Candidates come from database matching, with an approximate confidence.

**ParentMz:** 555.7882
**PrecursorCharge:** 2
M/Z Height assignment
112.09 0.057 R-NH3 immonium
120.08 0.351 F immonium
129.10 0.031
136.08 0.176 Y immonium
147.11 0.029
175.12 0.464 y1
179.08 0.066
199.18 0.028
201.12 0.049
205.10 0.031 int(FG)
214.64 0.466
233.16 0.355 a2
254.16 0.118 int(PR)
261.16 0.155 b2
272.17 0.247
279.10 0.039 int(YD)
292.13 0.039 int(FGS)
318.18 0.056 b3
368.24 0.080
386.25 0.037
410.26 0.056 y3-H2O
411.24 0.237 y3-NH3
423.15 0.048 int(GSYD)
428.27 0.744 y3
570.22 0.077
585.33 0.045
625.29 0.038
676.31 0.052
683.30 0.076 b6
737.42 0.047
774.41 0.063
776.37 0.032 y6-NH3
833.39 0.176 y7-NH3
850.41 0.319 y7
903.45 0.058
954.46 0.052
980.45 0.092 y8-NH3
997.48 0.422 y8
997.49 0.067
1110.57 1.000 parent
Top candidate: IFGSYDPRR (very high)
Mods: none | Molecular formula: C50H75N15O14 | Mass error: +0.0 ppm | Matched intensity: 77% | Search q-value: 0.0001 | Protein: Cathepsin G (CTSG, P08311) | Position in protein: 175-183 | Order not fixed by the main ion series: S4-D6, P7-R8

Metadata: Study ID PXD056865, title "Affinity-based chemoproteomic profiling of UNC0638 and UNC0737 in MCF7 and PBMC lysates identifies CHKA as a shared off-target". This one is from Homo sapiens. Experimental condition: strain: peripheral blood mononuclear cells; material: whole cell lysate; extract: affinity pull-down on immobilised UNC0965 (biotinylated UNC0638). Proteins were subjected to digestion with trypsin. Spectra from Q Exactive. Fragment peaks have been charge-reduced to 1+ wherever their charge could be determined.